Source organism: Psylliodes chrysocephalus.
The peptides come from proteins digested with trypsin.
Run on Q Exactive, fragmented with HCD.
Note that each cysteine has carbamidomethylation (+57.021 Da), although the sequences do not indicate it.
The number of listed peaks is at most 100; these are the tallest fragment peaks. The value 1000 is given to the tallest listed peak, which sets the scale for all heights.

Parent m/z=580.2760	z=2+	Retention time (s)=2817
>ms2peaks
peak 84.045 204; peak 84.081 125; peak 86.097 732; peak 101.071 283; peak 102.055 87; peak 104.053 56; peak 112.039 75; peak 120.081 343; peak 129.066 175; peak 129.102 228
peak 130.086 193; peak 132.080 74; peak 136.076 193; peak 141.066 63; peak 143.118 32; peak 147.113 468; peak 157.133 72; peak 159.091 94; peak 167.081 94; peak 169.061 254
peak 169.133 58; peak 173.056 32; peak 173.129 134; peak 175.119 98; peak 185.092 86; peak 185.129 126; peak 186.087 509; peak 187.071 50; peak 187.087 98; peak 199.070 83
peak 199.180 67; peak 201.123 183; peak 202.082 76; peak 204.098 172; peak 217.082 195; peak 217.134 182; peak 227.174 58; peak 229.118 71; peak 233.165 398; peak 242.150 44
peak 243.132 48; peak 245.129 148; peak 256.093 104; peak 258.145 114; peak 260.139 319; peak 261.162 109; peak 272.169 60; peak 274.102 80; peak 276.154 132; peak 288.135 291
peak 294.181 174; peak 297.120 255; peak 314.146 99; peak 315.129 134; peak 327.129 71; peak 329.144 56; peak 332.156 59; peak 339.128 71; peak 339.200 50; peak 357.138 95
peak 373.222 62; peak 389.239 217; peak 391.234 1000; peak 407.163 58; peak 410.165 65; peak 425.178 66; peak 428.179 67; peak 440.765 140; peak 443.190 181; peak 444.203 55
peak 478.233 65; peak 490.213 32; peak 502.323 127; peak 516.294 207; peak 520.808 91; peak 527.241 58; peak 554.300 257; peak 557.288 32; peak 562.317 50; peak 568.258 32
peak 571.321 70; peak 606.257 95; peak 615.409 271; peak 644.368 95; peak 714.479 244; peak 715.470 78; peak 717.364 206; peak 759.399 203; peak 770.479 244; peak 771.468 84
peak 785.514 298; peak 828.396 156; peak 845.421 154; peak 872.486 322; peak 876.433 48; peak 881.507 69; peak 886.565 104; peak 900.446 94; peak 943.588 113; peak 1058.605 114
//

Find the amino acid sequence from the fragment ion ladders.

The precursor at m/z 580.2760, charge 2+, has a neutral mass of 1158.537 Da.

The y ions, taken from the C-terminus, build up from water plus a proton (19.018):
y1 147.113: +128.095 = K
y2 294.181: +147.068 = F
y3 391.234: +97.053 = P
y4 554.300: +163.066 = Y
y5 717.364: +163.064 = Y
y6 845.421: +128.057 = Q
Delta (MH+ - last y): 314.12 = a gap, perhaps Q + W

b ions in order from the N-terminus, measured from a proton (1.007):
b(n) 187.071: +186.064 = a gap, perhaps W, or A + D, or E + G
b(n) 315.129: +128.058 = Q
b(n) 443.190: +128.061 = Q
b(n) 606.257: +163.067 = Y

Partial sequence: [gap 186.064]QQYYPFK.

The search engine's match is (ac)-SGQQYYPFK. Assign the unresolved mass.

186.064: (ac)-SG, 186.064 by calculation
Calculated mass 1158.535 Da; observed 1158.537 Da.

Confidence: 99%
Assigned peaks:
mz,ion
391.23,y3
147.11,y1
120.08,imm F
101.07,imm Q
554.30,y4
297.12,b3-H2O
169.06,b2-H2O
129.10,y1-H2O
717.36,y5
84.05,imm Q-NH3
136.08,imm Y
130.09,y1-NH3
443.19,b4
294.18,y2
828.40,y6-NH3
845.42,y6
315.13,b3
84.08,imm K-NH3
314.15,internal GQQ
606.26,b5
102.06,a1
425.18,b4-H2O
373.22,y3-H2O
187.07,b2